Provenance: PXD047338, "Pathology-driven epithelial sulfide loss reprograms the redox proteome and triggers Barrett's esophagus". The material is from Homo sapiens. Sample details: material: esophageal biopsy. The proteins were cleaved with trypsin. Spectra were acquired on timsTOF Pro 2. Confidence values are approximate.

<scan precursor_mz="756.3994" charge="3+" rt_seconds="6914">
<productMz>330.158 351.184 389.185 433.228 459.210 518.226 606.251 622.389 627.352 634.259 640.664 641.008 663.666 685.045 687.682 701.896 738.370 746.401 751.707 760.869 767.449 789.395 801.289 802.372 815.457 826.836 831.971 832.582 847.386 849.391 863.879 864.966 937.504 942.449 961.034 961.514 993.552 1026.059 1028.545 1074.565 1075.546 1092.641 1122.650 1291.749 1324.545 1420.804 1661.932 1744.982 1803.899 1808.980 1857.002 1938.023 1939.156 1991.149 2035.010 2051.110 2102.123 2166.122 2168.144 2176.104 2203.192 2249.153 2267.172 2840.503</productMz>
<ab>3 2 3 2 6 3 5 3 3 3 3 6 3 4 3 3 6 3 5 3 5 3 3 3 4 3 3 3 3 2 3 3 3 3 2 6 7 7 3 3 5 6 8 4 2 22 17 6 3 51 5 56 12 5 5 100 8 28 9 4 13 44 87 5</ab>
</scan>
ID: TDLEM(ox)QIEGLKEELAYLKK, almost certain, 99%
Chemical formula: C100H167N23O34S
Precursor error: -0.1 ppm
Matched intensity: 66%
Bond coverage: 10 of 18
Protein: Keratin, type I cytoskeletal 19 (KRT19, P08727)
Protein positions: 198-216
Species: Homo sapiens
Precursor neutral mass: 2266.176 Da
Stretches of unproven order: G9-K11, E12-L14, A15-K19
Ion assignments:
y17: 2051.110
parent: 2267.172
y16: 1938.023
y15: 1808.980
y18: 2166.122
y12: 1420.804
y14: 1661.932
y18-CH4SO: 2102.123
y8: 993.552
y17(2+): 1026.059
b4: 459.210
y15-CH4SO: 1744.982
y13(2+): 767.449
b5: 606.251
y11: 1291.749
internal-LEM(ox)Q: 518.226
y12-H2O(2+): 701.896
b7: 847.386
y5: 622.389
y18-H2O(2+): 1074.565
internal-M(ox)QI: 389.185